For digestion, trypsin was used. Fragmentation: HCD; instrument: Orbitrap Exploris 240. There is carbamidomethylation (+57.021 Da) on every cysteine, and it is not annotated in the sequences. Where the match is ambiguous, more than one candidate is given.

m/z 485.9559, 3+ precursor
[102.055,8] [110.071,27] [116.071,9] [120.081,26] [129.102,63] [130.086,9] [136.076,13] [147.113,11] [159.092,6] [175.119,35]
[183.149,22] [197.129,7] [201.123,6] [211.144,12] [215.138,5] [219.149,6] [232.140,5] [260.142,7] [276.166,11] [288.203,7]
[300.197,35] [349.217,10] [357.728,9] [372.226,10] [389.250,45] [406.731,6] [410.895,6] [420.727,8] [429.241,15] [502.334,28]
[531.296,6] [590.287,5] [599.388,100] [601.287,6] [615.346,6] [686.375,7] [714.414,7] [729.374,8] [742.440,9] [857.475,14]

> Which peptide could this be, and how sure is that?
KKKDELDPLLTR (99%)

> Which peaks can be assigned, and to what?
102.055 imm. E; 129.102 b2++; 175.119 y1; 183.149 int(PL-CO); 197.129 int(LT-H2O); 211.144 int(PL); 215.138 int(LT); 276.166 y2; 300.197 y5++; 372.226 y3-NH3; 389.250 y3; 420.727 b7-NH3++; 429.241 b7++; 502.334 y4; 599.388 y5; 714.414 y6; 742.440 b6; 857.475 b7

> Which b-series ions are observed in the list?
b2, b6 and b7.